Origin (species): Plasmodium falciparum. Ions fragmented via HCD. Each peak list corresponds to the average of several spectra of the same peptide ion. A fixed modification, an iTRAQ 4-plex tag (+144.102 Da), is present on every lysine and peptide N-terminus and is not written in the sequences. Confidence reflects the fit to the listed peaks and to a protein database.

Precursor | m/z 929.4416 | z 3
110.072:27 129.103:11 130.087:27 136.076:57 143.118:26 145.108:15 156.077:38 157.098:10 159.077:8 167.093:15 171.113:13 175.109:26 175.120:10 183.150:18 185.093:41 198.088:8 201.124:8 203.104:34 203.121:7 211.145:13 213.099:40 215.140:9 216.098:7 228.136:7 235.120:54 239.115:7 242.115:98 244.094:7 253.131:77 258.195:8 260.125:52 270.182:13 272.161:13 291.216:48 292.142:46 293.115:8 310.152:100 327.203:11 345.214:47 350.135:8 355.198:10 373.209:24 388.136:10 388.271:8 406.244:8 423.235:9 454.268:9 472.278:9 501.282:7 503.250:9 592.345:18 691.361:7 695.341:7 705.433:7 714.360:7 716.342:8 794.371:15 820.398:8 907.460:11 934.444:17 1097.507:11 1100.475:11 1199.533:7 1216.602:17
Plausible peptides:
* LMSSQENYYSNMSETATLSVDK, 90%
PTMs: only the fixed ones; Theoretical neutral mass: 2785.3030 Da; Cleavages seen: 10 of 21
What each peak is: imm. Y 136.076 | tag ion 145.108 | b1 258.195 | y1 291.216 | y2 406.244 | y4 592.345 | b5 691.361 | y5 705.433 | b6 820.398 | b7 934.444 | b8 1097.507 | y20^2 1199.533